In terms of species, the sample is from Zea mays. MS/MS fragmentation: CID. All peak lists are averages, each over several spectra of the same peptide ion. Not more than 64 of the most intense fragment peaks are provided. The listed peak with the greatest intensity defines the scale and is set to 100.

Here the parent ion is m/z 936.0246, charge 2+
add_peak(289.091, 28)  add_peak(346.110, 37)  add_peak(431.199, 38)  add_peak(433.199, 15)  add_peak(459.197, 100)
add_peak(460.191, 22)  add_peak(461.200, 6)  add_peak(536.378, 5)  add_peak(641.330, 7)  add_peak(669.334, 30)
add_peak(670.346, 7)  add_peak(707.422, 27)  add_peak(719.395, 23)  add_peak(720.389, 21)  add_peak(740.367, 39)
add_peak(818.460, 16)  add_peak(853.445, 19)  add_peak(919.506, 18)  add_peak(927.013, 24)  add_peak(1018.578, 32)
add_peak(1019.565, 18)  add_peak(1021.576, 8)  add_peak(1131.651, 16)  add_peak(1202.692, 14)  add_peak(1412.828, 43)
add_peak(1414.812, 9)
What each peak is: 719.395 [y7], 818.460 [y8], 919.506 [y9], 1018.578 [y10], 1131.651 [y11], 1202.692 [y12], 1412.828 [y14], 289.091 [b2], 346.110 [b3], 459.197 [b4], 669.334 [b6], 740.367 [b7], 853.445 [b8], 431.199 [a4], 641.330 [a6], 927.013 [precursor-H2O++], 670.346 [b6 isotope], 720.389 [y7 isotope], 1019.565 [y10 isotope]
Leading candidate: C(cam)QGLPLAIVTVGSLLSSR
Probability correct: 99%
Chemical formula: C81H143N23O25S; Calculated monoisotopic mass: 1870.0346 Da; Matched intensity: 85%; Bonds covered: 9 of 17; Stretches of unproven order: C1-Q2, P5-L6, G12-R18